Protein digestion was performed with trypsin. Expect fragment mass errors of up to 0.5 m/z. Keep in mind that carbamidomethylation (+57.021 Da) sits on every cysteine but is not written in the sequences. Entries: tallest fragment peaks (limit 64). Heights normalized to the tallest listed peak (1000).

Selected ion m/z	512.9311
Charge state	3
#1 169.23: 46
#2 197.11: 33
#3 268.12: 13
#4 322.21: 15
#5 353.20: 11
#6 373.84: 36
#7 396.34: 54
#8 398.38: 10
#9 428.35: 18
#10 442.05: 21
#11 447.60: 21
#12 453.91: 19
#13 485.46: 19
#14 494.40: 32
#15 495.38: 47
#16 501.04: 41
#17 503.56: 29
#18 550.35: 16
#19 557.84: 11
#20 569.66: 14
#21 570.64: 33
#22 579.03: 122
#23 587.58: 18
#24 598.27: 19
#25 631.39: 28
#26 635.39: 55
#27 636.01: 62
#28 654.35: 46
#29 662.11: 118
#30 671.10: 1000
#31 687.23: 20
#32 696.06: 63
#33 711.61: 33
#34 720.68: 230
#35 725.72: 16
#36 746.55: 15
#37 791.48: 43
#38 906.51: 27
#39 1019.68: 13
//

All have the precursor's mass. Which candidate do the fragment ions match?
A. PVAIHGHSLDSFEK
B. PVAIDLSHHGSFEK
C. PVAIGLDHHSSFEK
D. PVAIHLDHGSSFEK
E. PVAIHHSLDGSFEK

The answer is D, PVAIHLDHGSSFEK. b and y ion matches: 10 for A, 10 for B, 10 for C, 18 for D and 14 for E.

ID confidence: 0.99
Ion assignments: y6 654.35, y7 791.48, y7++ 396.34, y8 906.51, y10++ 579.03, y11++ 635.39, y12++ 671.10, y13++ 720.68, b2 197.11, b7 746.55, b7++ 373.84, b13++ 696.06, y12-H2O++ 662.11, y13-H2O++ 711.61, a2 169.23